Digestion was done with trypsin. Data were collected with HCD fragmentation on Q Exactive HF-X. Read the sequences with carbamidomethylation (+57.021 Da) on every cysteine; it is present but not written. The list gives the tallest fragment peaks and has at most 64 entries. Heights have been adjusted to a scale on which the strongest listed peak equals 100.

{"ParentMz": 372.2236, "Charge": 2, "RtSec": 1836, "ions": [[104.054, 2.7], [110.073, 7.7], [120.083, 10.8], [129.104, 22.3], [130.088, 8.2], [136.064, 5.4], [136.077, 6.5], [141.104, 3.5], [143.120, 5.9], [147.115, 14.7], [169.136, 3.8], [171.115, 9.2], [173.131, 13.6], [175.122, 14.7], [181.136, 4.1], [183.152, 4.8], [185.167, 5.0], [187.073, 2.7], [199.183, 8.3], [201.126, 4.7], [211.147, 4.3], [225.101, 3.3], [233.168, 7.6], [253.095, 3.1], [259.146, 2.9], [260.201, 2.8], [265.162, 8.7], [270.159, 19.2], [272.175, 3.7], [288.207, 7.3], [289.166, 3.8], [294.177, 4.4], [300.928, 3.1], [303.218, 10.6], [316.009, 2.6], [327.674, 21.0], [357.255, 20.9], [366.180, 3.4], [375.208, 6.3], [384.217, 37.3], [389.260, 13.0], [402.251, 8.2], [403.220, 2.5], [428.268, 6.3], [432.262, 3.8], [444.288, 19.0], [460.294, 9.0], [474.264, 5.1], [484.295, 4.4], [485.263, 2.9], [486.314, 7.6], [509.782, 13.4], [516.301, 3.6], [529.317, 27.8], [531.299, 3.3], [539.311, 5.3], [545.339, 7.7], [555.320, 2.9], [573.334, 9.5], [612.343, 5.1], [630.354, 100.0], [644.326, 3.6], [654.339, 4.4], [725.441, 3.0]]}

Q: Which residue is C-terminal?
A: The residue is lysine (K).

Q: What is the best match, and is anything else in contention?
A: IGESPIK
Est. probability: 0.99

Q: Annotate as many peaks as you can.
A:
147.12 y1
260.20 y2
357.26 y3
444.29 y4
573.33 y5
630.35 y6
171.12 b2
129.10 y1-H2O
130.09 y1-NH3
555.32 y5-H2O
612.34 y6-H2O
143.12 a2
Another precursor seems to contribute: KFIPVPEKR (3+), giving y1 175.12, y2 303.22, b3 389.26, y3 432.26, b4 486.31, y4 529.32, y6 725.44